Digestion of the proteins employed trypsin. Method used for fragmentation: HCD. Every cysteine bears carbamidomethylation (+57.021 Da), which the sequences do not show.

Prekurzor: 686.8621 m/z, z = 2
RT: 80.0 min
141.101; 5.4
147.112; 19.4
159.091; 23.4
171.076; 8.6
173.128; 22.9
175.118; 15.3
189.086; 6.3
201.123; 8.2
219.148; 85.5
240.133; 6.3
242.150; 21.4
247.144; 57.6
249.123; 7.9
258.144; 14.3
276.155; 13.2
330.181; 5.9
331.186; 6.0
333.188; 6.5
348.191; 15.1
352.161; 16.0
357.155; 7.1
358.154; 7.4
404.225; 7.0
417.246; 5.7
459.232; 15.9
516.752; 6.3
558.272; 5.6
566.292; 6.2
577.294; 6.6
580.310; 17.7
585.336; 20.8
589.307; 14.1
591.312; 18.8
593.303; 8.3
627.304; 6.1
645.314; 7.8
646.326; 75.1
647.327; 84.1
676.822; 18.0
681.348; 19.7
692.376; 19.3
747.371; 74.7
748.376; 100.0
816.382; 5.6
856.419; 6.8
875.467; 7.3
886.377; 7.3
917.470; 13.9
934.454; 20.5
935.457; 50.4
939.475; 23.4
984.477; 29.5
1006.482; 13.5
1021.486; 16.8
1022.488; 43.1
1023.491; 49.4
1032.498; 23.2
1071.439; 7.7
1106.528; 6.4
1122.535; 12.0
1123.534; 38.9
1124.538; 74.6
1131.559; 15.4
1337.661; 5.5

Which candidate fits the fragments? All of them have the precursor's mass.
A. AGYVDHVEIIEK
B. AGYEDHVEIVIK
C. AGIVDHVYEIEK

Candidate C, AGIVDHVYEIEK. Number of matched b and y ions: 3 for A, 1 for B and 12 for C.

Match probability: 99%
Annotation:
y1	147.112
b3	242.150
y2-H2O	258.144
y2	276.155
y8^2+	516.752
y9^2+	566.292
b6	593.303
y5	681.348
b7	692.376
y7	917.470
b9	984.477
y8	1032.498
y9	1131.559